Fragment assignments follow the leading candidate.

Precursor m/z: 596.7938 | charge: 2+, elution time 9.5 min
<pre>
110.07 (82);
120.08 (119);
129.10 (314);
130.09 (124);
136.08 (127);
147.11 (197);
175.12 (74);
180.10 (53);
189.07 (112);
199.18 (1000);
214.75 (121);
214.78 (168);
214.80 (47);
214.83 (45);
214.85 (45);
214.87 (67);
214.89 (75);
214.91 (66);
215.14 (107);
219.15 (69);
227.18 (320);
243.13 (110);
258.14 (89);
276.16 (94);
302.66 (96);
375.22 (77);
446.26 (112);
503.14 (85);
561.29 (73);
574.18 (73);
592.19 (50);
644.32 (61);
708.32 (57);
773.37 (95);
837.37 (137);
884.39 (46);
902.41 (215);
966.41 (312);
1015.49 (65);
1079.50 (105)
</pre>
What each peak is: 147.11 -> y1 +K; 276.16 -> y2 +E; 375.22 -> y3 +V; 446.26 -> y4 +A; 561.29 -> y5 +D; 708.32 -> y6 +M[Oxidation]; 837.37 -> y7 +E; 966.41 -> y8 +E; 1079.50 -> y9 +L; 227.18 -> b2 +IL; 129.10 -> y1-H2O; 130.09 -> y1-NH3; 258.14 -> y2-H2O; 773.37 -> y7-CH4SO; 902.41 -> y8-CH4SO; 199.18 -> a2; 215.14 -> int LE-CO; 243.13 -> int LE
First choice: ILEEM[Oxidation]DAVEK (prob. 0.99)
Modifications: oxidation on M5; Cleavages seen: 9 of 9; Taxon: Brachypodium distachyon; Precursor neutral mass: 1191.573 Da

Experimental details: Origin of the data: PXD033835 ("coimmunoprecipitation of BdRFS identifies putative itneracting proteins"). Sampled organism(s): Brachypodium distachyon. Recorded for this sample: material: leaf; health: healthy; extract: co-immunoprecipitation eluate, in-gel trypsin digest. The protease here was trypsin. The instrument in this experiment was Q Exactive HF; ions were fragmented by HCD.